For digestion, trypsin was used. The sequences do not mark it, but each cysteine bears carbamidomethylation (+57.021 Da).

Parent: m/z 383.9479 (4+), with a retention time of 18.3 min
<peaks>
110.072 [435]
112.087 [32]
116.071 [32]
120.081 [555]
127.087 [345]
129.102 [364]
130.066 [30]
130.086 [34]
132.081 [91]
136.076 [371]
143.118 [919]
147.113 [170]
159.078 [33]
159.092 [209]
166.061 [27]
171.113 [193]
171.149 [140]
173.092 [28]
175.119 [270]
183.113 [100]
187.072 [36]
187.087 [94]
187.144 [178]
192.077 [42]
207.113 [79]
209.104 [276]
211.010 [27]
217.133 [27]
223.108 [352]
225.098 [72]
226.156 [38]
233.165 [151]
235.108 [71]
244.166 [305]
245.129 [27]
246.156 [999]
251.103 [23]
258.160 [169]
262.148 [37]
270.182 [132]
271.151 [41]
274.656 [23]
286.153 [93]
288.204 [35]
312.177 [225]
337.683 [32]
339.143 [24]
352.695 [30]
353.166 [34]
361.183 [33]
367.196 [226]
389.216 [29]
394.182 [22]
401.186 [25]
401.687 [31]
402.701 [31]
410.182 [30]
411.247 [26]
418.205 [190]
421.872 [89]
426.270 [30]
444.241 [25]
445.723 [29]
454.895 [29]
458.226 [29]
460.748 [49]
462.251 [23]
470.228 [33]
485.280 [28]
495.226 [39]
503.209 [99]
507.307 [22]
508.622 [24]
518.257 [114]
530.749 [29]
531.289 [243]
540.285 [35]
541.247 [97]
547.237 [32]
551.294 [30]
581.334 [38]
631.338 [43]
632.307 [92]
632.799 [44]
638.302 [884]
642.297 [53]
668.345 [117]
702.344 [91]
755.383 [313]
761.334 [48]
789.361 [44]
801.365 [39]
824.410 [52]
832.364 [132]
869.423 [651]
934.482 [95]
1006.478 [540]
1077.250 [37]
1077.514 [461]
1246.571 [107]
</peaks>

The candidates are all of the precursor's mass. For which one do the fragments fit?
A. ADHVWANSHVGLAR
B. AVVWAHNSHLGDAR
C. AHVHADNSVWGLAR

The peptide is AVVWAHNSHLGDAR (B).

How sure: 99%
Annotated peaks:
110.072,immonium H
112.087,immonium R-NH3
143.118,a_2
159.078,int(DA-CO)
159.092,immonium W
171.113,b_2
175.119,y_1
187.072,int(DA)
209.104,int(AH)
225.098,int(SH)
246.156,y_2
258.160,int(VW-CO)
270.182,b_3
286.153,int(VW)
339.143,int(HNS)
361.183,y_3
410.182,int(AHNS)
418.205,y_4
421.872,y_11(3+)
454.895,y_12(3+)
495.226,y_9-NH3(2+)
530.749,y_10-NH3(2+)
531.289,y_5
632.307,y_11(2+)
668.345,y_6
755.383,y_7
869.423,y_8
1006.478,y_9
1077.514,y_10
1246.571,y_11-NH3